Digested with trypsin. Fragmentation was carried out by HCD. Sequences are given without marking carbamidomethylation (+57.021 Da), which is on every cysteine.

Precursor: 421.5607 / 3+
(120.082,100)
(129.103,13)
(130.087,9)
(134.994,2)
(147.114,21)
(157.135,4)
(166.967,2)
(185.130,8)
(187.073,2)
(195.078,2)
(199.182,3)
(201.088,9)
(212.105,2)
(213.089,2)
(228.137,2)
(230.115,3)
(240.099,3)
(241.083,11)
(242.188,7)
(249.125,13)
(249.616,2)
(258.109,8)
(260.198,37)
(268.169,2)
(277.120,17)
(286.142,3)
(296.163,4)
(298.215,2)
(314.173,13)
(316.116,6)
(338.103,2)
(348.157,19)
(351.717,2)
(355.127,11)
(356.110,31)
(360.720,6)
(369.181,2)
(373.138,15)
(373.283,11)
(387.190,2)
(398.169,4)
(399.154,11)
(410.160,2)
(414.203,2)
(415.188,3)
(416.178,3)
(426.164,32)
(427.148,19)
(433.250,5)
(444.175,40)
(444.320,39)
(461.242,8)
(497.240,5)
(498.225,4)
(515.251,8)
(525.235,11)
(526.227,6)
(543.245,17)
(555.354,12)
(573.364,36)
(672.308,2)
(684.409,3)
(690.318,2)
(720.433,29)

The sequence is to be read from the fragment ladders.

The precursor sits at m/z 421.5607 with charge 3+, so the neutral mass is 1261.660 Da.

Series: y; read from: C-terminus; start: water plus a proton (19.018):
y1 147.114: +128.096 = K
y2 260.198: +113.084 = L/I
y3 373.283: +113.085 = L/I
y4 444.320: +71.037 = A
y5 573.364: +129.044 = E
y6 720.433: +147.069 = F
Spacing between the final y ion and MH+: 542.23 = residues left unassigned

For the b series, read from the N-terminus and start from a proton (1.007):
b2 258.109: +257.102 = a gap, perhaps A + W, or C(+57.02) + P, or E + Q
b3 373.138: +115.029 = D
b4 444.175: +71.037 = A
b5 543.245: +99.070 = V
b6 690.318: +147.073 = F

Partial sequence: [257.102]DAVFEALLK. L is written for L/I.

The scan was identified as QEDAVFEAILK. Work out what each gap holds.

QE accounts for the 257.102 gap (calc. 257.101).
Calculated mass 1261.655 Da; observed 1261.660 Da.

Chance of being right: 0.99
Assignments:
120.082 imm. F
129.103 y1-18
130.087 y1-17
147.114 y1
157.135 internal AI-28
185.130 internal AI
187.073 internal DA
201.088 internal EA
230.115 a2
240.099 b2-18
241.083 b2-17
242.188 y2-18
249.125 internal FE-28
258.109 b2
260.198 y2
277.120 internal FE
286.142 internal DAV
296.163 internal EAI-18
298.215 internal AIL
314.173 internal EAI
316.116 internal EDA
348.157 internal FEA
351.717 y6-18^2+
355.127 b3-18
356.110 b3-17
360.720 y6^2+
373.138 b3
373.283 y3
415.188 internal EDAV
416.178 a4
426.164 b4-18
427.148 b4-17
444.175 b4
444.320 y4
461.242 internal FEAI
515.251 a5
525.235 b5-18
543.245 b5
555.354 y5-18
573.364 y5
672.308 b6-18
690.318 b6
720.433 y6